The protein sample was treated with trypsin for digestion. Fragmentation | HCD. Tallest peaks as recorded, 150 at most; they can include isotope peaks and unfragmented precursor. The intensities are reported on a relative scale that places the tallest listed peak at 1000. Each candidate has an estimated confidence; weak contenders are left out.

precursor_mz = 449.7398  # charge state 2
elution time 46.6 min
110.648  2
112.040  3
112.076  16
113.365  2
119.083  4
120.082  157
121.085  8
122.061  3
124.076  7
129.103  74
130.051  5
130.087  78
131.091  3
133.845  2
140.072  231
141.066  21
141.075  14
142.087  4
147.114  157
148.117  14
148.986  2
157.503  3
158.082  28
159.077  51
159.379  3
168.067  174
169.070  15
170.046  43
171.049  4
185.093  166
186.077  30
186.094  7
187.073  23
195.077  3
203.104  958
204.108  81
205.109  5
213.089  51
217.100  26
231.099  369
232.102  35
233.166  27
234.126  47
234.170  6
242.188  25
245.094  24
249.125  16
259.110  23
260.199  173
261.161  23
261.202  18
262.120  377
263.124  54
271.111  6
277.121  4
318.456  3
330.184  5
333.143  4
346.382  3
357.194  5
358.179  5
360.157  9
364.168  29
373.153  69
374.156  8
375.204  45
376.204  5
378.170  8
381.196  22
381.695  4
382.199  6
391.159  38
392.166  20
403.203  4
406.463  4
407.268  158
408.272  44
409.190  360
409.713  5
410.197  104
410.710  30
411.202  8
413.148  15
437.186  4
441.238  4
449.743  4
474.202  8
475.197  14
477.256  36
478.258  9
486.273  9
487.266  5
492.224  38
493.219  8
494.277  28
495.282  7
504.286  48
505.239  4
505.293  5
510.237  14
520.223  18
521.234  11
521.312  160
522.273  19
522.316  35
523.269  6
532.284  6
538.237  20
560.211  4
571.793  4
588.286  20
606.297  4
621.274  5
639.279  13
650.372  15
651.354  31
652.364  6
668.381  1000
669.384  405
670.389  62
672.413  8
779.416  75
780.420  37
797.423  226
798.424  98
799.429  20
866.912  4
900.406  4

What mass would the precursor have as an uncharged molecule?
A neutral mass of 897.465 Da follows from (m/z − 1.00728) × 2.

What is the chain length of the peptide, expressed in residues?
The peptide is 7 residues long.

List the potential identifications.
TEFNFLK
Chance of being right: 99%

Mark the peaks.
* 147.11 = y1 +K
* 260.20 = y2 +L
* 407.27 = y3 +F
* 521.31 = y4 +N
* 261.16 = y4 2+
* 668.38 = y5 +F
* 797.42 = y6 +E
* 231.10 = b2 +TE
* 378.17 = b3 +F
* 639.28 = b5 +NF
* 129.10 = y1-H2O
* 130.09 = y1-NH3
* 242.19 = y2-H2O
* 504.29 = y4-NH3
* 651.35 = y5-NH3
* 779.42 = y6-H2O
* 213.09 = b2-H2O
* 360.16 = b3-H2O
* 474.20 = b4-H2O
* 621.27 = b5-H2O
* 203.10 = a2
* 449.74 = parent 2+
* 234.13 = internal-FN-CO
* 249.13 = internal-EF-CO
* 259.11 = internal-EF-H2O
* 262.12 = internal-FN
* 277.12 = internal-EF
* 375.20 = internal-NFL
* 409.19 = internal-FNF
* 522.27 = internal-FNFL
* 538.24 = internal-EFNF
* 120.08 = imm F
* 121.09 = imm F 13C
* 131.09 = y1-NH3 13C
* 148.12 = y1 13C
* 204.11 = a2 13C
* 205.11 = a2 13C2
* 232.10 = b2 13C
* 261.20 = y2 13C
* 263.12 = internal-FN 13C
* 376.20 = internal-NFL 13C
* 408.27 = y3 13C
* 410.20 = internal-FNF 13C
* 411.20 = internal-FNF 13C2
* 505.29 = y4-NH3 13C
* 522.32 = y4 13C
* 669.38 = y5 13C
* 670.39 = y5 13C2
* 780.42 = y6-H2O 13C
* 798.42 = y6 13C
* 799.43 = y6 13C2

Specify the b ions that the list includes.
b2, b3 and b5.

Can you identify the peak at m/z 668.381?
The peak at m/z 668.381 comes from y5, that is, the last 5 residues (FNFLK), charge 1+.

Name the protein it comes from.
Protocadherin gamma-B4 (PCDHGB4, Q9UN71), residues 760 to 766; it is shared, with other genes numbering 1.